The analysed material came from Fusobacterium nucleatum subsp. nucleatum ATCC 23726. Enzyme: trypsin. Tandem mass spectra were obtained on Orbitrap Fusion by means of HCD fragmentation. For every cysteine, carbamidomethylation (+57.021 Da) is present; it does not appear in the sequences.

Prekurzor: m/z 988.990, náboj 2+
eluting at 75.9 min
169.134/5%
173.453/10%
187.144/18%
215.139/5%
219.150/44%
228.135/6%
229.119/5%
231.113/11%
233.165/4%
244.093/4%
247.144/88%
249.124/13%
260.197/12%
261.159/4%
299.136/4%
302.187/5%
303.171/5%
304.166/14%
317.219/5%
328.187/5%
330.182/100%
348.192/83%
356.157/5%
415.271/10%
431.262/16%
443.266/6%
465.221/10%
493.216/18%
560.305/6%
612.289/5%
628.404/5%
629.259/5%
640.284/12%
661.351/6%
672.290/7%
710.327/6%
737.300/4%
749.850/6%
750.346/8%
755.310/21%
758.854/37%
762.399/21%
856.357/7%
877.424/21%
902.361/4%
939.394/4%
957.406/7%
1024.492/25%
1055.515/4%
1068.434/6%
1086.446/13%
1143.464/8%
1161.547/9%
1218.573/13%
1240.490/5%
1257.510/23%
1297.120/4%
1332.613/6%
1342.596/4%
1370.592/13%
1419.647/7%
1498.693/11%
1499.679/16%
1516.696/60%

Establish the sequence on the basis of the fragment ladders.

From precursor m/z 988.990 and charge 2+, the neutral mass comes to 1975.965 Da.

y series | from C-terminus | start H2O + H+ (19.018):
y2 260.197: +241.179 = a gap that could be K + L/I
y4 431.262: +171.065 = a gap that could be G + N
y5 560.305: +129.043 = E
y6 661.351: +101.046 = T
y7 762.399: +101.048 = T
y8 877.424: +115.025 = D
y9 1024.492: +147.068 = F
y10 1161.547: +137.055 = H
y11 1218.573: +57.026 = G
y12 1332.613: +114.040 = N
y13 1419.647: +87.034 = S
y14 1516.696: +97.049 = P
MH+ exceeds the last y ion by 460.28, corresponding to residues not identified by this step

b series, read from the N-terminus, beginning at a proton (1.007):
b2 247.144: +246.137 = a gap that could be F + V
b3 348.192: +101.048 = T

Joining the ladders at b 348.192 and y 1516.696: 113.09 = L/I

Reading, N- to C-terminus: [gap 246.137]TLPSNGHFDTTE[gap 171.065][gap 241.179] (unresolved stretches are given as masses). Each L may be isoleucine.

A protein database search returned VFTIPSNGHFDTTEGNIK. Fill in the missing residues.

- VF: calculated 246.137, observed 246.137
- GN: calculated 171.064, observed 171.065
- IK: calculated 241.179, observed 241.179
The whole peptide comes to 1975.964 Da, against 1975.965 measured.

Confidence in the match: very strong
Peak identities: {"internal-TI-CO": 187.14, "internal-TI": 215.14, "a2": 219.15, "internal-NI": 228.14, "internal-FT-H2O": 231.11, "b2": 247.14, "internal-FT": 249.12, "y2": 260.20, "internal-PSN": 299.14, "b3-H2O": 330.18, "b3": 348.19, "internal-PSNG": 356.16, "y4": 431.26, "b4-H2O": 443.27, "internal-PSNGH": 493.22, "y5": 560.31, "internal-PSNGHF": 640.28, "y6": 661.35, "y13^2+": 710.33, "y14-H2O^2+": 749.85, "y14-NH3^2+": 750.35, "y14^2+": 758.85, "y7": 762.40, "y8": 877.42, "y9": 1024.49, "y10": 1161.55, "y11": 1218.57, "y12": 1332.61, "y13": 1419.65, "y14-H2O": 1498.69, "y14-NH3": 1499.68, "y14": 1516.70}